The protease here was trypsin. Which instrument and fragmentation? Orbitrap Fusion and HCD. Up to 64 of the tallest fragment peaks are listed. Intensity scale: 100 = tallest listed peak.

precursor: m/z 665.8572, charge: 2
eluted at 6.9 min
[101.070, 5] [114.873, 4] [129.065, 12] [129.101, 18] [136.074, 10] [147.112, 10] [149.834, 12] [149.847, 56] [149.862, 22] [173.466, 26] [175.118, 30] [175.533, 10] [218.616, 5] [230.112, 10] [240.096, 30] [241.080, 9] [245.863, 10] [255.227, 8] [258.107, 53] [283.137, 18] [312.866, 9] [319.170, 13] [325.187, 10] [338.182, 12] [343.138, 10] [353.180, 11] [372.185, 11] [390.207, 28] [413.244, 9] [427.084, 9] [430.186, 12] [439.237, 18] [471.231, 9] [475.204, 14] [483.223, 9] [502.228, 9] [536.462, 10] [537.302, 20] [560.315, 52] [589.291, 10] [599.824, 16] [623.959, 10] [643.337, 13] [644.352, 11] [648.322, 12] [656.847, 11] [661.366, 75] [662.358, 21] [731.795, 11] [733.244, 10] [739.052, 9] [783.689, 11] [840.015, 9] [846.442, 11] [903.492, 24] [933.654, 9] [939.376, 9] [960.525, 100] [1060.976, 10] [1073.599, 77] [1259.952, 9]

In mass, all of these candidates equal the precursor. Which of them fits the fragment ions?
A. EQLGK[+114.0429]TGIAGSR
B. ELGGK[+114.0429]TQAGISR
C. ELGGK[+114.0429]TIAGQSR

A
Totals of matched b and y ions: 10 for A, 1 for B and 2 for C.

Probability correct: 99%
Annotation: 175.118 y1, 319.170 y3, 390.207 y4, 560.315 y6, 661.366 y7, 903.492 y8, 960.525 y9, 1073.599 y10, 537.302 y10^2, 258.107 b2, 643.337 y7-18, 240.096 b2-18, 241.080 b2-17, 353.180 b3-18, 230.112 a2, 656.847 precursor-18^2, 129.065 int(AG), 101.070 imm Q